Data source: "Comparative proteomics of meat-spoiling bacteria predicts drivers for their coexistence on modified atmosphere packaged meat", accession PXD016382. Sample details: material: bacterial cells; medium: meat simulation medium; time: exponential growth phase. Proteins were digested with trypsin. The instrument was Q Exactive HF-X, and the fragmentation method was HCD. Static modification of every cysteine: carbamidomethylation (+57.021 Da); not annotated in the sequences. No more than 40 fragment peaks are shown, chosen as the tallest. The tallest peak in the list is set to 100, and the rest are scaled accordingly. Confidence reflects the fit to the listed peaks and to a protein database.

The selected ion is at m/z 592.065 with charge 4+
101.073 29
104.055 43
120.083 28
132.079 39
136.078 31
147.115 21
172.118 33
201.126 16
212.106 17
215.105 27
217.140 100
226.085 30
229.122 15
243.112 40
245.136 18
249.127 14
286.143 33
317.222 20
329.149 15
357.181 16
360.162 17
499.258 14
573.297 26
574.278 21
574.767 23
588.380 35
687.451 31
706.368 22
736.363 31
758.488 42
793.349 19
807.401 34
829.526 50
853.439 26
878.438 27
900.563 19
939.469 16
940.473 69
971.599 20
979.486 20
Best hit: MLDLQRPIYQQTAAYGHFGR (good)
Calculated mass: 2364.1797 Da
Explained intensity: 37%
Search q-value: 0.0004
Protein: S-adenosylmethionine synthase (metK, A0AAW9K2M7)
Residues: 355-374
Neutral mass: 2364.231 Da
Peak assignments: 217.140 [a2+], 104.055 [imm M], 807.401 [y7+], 136.078 [imm Y], 736.363 [y6+], 101.073 [imm Q], 120.083 [imm F], 878.438 [y8+], 573.297 [y5+], 979.486 [y9+], 245.136 [b2+], 360.162 [b3+], 357.181 [int(DLQ)]